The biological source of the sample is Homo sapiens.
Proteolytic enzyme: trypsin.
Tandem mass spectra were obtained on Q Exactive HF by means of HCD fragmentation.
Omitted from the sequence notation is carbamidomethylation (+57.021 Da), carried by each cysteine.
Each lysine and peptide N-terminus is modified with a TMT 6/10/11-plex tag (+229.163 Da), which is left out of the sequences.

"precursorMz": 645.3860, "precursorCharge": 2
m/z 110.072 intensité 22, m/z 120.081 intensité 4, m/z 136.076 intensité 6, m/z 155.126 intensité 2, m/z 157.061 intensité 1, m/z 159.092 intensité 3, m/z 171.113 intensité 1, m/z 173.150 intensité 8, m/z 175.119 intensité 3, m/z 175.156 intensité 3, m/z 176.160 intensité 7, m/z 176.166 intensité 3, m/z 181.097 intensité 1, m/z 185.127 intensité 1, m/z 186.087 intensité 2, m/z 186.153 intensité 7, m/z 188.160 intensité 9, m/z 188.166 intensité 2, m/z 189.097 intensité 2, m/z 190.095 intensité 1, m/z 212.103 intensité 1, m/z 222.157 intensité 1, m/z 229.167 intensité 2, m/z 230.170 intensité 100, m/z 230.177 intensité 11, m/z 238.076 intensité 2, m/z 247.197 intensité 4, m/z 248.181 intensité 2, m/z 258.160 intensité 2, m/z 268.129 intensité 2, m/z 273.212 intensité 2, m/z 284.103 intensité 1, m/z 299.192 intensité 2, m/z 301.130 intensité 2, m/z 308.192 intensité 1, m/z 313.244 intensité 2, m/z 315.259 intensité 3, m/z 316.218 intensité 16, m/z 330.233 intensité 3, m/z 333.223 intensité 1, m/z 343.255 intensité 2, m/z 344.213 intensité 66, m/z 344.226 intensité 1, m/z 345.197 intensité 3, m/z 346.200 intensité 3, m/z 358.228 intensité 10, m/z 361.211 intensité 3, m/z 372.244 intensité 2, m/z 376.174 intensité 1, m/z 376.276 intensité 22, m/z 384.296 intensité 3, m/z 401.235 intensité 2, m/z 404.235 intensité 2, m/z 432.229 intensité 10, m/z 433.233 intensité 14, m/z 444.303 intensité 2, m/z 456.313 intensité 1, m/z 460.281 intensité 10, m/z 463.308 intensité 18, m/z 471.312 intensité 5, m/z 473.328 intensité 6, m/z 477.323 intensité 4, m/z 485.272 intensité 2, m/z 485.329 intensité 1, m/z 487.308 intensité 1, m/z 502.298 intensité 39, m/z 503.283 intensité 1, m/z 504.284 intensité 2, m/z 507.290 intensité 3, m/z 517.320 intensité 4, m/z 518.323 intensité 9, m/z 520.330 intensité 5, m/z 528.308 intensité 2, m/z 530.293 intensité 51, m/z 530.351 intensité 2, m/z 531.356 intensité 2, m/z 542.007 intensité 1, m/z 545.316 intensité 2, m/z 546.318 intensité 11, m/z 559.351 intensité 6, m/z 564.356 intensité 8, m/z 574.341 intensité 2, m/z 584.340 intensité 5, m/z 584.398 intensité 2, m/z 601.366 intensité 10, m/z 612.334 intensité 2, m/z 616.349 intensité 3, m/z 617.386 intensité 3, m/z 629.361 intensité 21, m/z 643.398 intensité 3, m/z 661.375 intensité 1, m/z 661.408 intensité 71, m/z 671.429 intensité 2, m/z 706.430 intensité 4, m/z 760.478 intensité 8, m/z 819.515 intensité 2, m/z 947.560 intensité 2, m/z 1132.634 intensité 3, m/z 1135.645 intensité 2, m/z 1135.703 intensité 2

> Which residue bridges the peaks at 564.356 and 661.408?
The gap is 97.052, which matches proline (P), residue mass 97.053.

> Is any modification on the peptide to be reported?
The answer is no.

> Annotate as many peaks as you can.
376.276 y1, 463.308 y2, 564.356 y3, 661.408 y4, 760.478 y5, 344.213 b1, 530.293 b2, 629.361 b3, 643.398 y4-H2O, 612.334 b3-NH3, 316.218 a1, 502.298 a2, 601.366 a3, 159.092 imm(W), 230.170 tag ion

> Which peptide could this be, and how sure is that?
1. NWVPTSK, probability 0.99

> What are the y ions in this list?
y1, y2, y3, y4 and y5.

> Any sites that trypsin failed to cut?
No site was missed.